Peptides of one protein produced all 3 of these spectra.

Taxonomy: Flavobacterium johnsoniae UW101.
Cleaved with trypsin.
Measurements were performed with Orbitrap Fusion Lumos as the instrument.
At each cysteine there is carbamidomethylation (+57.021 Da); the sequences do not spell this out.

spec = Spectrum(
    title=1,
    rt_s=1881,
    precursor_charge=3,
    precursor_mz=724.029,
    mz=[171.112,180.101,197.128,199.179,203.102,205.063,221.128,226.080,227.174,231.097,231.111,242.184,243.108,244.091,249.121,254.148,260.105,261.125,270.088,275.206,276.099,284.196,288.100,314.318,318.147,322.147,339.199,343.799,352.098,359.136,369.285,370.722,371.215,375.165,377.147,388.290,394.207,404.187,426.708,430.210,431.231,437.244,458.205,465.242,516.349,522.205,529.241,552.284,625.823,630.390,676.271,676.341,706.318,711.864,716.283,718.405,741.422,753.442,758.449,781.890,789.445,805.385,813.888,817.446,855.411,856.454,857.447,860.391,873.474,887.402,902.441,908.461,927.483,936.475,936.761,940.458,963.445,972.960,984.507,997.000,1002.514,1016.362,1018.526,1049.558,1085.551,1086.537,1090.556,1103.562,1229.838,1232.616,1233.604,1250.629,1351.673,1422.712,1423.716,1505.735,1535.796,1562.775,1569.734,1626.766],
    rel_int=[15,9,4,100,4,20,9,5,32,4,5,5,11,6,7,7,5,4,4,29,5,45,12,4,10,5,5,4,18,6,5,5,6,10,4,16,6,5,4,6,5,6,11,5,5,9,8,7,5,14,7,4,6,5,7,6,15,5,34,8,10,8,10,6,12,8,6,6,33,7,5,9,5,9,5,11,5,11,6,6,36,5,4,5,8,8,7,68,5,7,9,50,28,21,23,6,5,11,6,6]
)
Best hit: ILGLM[+15.9949]GM[+15.9949]ATFTEDQNQIKK
Posterior probability: 99%
Competing matches: n/a
Peak labels:
ion	m/z
internal LG	171.11
a2	199.18
internal TE-CO	203.10
internal M[+15.9949]G	205.06
internal TF-CO	221.13
b2	227.17
internal TE	231.10
internal TF-H2O	231.11
internal IK	242.18
internal QN	243.11
internal DQ	244.09
internal TF	249.12
internal LM[+15.9949]	261.13
y2	275.21
internal GM[+15.9949]A	276.10
b3	284.20
internal GLM[+15.9949]	318.15
internal M[+15.9949]GM[+15.9949]	352.10
y6-NH3(2+)	371.22
internal GLM[+15.9949]G	375.17
internal GM[+15.9949]AT	377.15
y3	388.29
internal LGLM[+15.9949]	431.23
y7(2+)	437.24
y4	516.35
y9(2+)	552.28
y10(2+)	625.82
y5	630.39
y11(2+)	676.34
y12(2+)	711.86
y6-NH3	741.42
y6	758.45
y14-CH4SO(2+)	781.89
y14(2+)	813.89
y15-CH4SO(2+)	855.41
y7-NH3	856.45
y7	873.47
y15(2+)	887.40
b9-H2O	902.44
y17-H2O(2+)	963.45
y8-H2O	984.51
y8	1002.51
y9-H2O	1085.55
y9-NH3	1086.54
y9	1103.56
y10-H2O	1232.62
y10-NH3	1233.60
y10	1250.63
y11	1351.67
y12	1422.71
y12 13C	1423.72
y14-CH4SO	1562.78
y13	1569.73
y14	1626.77

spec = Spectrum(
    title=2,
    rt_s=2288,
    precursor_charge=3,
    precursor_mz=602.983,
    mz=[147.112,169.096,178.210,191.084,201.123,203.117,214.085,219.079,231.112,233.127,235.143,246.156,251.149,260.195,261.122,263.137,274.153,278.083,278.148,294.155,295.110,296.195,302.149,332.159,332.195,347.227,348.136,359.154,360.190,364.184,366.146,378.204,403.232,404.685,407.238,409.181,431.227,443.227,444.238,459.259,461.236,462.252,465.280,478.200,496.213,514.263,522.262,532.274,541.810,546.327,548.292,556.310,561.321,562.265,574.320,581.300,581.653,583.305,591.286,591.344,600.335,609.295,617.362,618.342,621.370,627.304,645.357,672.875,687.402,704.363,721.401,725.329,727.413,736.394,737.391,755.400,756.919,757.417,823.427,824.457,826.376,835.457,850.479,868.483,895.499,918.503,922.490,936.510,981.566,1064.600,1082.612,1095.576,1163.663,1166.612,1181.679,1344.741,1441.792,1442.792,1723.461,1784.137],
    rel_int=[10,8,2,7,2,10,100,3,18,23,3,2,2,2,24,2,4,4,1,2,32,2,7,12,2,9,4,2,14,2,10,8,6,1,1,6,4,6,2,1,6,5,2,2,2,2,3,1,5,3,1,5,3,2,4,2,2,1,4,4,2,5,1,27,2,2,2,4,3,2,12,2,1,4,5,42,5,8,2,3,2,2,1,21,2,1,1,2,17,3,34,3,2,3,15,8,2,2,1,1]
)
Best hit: FM[+15.9949]APYVTLIHGVDSLK
Posterior probability: 99%
Competing matches: n/a
Peak labels:
ion	m/z
y1	147.11
internal AP	169.10
internal M[+15.9949]A-CO	191.08
internal VT	201.12
internal M[+15.9949]A	219.08
b2-CH4SO	231.11
internal PY-CO	233.13
internal YV-CO	235.14
internal IH	251.15
y2	260.20
internal PY	261.12
internal YV	263.14
internal HGV	294.16
b2	295.11
b3-CH4SO	302.15
internal APY	332.16
y3	347.23
b3-H2O	348.14
internal GVDS	359.15
internal PYV	360.19
internal YVT	364.18
b3	366.15
y7(2+)	378.20
internal IHGV	407.24
internal HGVD	409.18
internal APYV	431.23
y4-H2O	444.24
internal PYVT	461.24
y4	462.25
internal TLIH	465.28
y10(2+)	541.81
y5	561.32
b5-CH4SO	562.27
internal PYVTL	574.32
precursor-CH4SO(3+)	581.65
y11(2+)	591.34
y6-H2O	600.34
y6	618.34
y12(2+)	672.88
internal PYVTLI	687.40
y13(2+)	721.40
b6	725.33
y7-H2O	737.39
y7	755.40
y14(2+)	756.92
y14(2+) 13C	757.42
b7	826.38
y8-H2O	850.48
y8	868.48
y9	981.57
y10-H2O	1064.60
y10	1082.61
y11-H2O	1163.66
y11	1181.68
y12	1344.74
y13	1441.79
y13 13C	1442.79

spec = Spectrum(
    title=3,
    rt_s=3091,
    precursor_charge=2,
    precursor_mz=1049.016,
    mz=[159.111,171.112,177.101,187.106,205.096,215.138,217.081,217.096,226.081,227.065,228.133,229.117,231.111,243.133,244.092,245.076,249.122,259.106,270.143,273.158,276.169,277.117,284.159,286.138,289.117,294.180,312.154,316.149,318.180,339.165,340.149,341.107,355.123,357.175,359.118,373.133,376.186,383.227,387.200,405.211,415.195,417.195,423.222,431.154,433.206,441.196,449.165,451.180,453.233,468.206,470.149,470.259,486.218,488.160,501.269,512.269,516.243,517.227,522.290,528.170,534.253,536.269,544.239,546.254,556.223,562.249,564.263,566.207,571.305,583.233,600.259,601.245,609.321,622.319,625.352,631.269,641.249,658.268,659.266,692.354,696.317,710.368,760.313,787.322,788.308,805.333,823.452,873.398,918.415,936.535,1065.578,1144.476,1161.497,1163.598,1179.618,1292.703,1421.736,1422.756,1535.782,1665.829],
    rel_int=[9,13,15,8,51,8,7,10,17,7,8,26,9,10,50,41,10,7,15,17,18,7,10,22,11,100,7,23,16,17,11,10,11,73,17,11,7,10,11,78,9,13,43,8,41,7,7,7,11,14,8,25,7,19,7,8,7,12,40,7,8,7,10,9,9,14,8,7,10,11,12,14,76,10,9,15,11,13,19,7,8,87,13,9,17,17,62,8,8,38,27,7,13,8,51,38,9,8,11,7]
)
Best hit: FGLDENELNELLTSVEFK
Posterior probability: 99%
Competing matches: n/a
Peak labels:
ion	m/z
internal SV-CO	159.11
internal GL	171.11
a2	177.10
internal SV	187.11
b2	205.10
internal LT	215.14
internal DE-CO	217.08
internal EN-H2O	226.08
internal DE-H2O	227.07
internal LN	228.13
internal LD	229.12
internal EL	243.13
internal EN	244.09
internal DE	245.08
internal EF-CO	249.12
internal EF-H2O	259.11
y2-H2O	276.17
internal EF	277.12
internal GLD	286.14
y2	294.18
internal SVE	316.15
b3	318.18
internal NEL-H2O	339.17
internal DEN-H2O	341.11
internal ENE-H2O	355.12
internal NEL	357.18
internal DEN	359.12
internal ENE	373.13
internal VEF	376.19
y3-H2O	405.21
b4-H2O	415.20
internal TSVE	417.20
y3	423.22
b4	433.21
internal LNEL	470.26
internal ENEL	486.22
internal DENE	488.16
y4	522.29
a5	534.25
b5-H2O	544.24
b5	562.25
y5	609.32
b6-NH3	659.27
y6-H2O	692.35
y6	710.37
b7-H2O	787.32
b7-NH3	788.31
b7	805.33
y7	823.45
b8	918.42
y8	936.54
y9	1065.58
b10-NH3	1144.48
b10	1161.50
y10	1179.62
y11	1292.70
y12	1421.74
y13	1535.78

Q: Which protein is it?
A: Pyridoxal phosphate homeostasis protein (Fjoh_3449, A5FEA8).

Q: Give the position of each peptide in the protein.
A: FMAPYVTLIHGVDSLK (77-92), FGLDENELNELLTSVEFK (123-140), ILGLMGMATFTEDQNQIKK (147-165).

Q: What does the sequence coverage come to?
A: Sequence coverage is 24% (53 of 219 residues).